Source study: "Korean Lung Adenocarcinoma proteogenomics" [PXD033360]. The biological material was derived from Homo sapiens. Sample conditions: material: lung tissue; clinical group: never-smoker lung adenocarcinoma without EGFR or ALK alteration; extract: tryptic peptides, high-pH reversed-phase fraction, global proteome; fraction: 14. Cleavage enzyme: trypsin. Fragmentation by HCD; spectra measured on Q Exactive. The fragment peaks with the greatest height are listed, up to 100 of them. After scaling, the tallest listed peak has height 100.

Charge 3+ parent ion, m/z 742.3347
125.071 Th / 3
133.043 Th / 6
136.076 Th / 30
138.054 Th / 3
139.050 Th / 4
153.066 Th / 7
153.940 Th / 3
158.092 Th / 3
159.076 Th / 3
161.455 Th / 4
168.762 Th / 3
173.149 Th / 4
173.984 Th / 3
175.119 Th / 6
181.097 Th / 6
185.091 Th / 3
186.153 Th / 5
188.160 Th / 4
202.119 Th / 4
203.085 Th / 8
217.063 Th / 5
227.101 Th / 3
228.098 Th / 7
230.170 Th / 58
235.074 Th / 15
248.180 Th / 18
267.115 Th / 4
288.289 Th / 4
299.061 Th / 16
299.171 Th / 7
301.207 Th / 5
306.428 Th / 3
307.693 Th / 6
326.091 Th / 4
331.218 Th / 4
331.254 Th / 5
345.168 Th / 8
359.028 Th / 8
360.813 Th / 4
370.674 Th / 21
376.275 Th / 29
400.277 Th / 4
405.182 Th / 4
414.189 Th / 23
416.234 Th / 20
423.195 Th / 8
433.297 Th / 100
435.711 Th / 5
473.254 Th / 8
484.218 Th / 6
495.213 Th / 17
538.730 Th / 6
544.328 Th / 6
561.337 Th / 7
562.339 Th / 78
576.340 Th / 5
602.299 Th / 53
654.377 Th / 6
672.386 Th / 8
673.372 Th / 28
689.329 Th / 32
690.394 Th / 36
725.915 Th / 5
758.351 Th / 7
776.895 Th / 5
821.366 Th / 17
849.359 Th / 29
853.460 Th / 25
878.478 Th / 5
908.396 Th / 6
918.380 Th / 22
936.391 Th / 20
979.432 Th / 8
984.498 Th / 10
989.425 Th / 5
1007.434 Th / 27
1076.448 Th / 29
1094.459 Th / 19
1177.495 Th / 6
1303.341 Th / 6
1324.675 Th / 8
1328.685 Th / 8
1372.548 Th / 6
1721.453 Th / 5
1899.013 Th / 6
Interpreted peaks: imm C(cam) 133.043 | imm Y 136.076 | int. SA 159.076 | int. SM[+15.9949]-H2O 217.063 | whole tag 230.170 | int. SM[+15.9949] 235.074 | b1 301.207 | y1 376.275 | b2 416.234 | y2 433.297 | b3 473.254 | y3-H2O 544.328 | y3 562.339 | b4 602.299 | y4-H2O 672.386 | y4-NH3 673.372 | b5 689.329 | y4 690.394 | a6 821.366 | b6 849.359 | y5 853.460 | a7 908.396 | b7-H2O 918.380 | b7 936.391 | a8 979.432 | y6 984.498 | b8-H2O 989.425 | b8 1007.434 | b9-H2O 1076.448 | b9 1094.459 | b10-CH4SO 1177.495 | b11 1372.548
Leading candidate: [+229.1629]-ADGESC[+57.0215]SASM[+15.9949]MYQEGK[+229.1629] [very likely, 95%]
Modifications: a TMT 6/10/11-plex tag on the N-terminus, carbamidomethylation on C6, oxidation on M10 and a TMT 6/10/11-plex tag on K16; Chemical formula: C84[13C]8H147N21[15N]2O34S3; Calculated monoisotopic mass: 2223.9852 Da; Mass error: -1.3 ppm; Intensity explained: 69%; Species: Homo sapiens; Observed mass: 2223.982 Da; Residues whose order the peaks leave open: none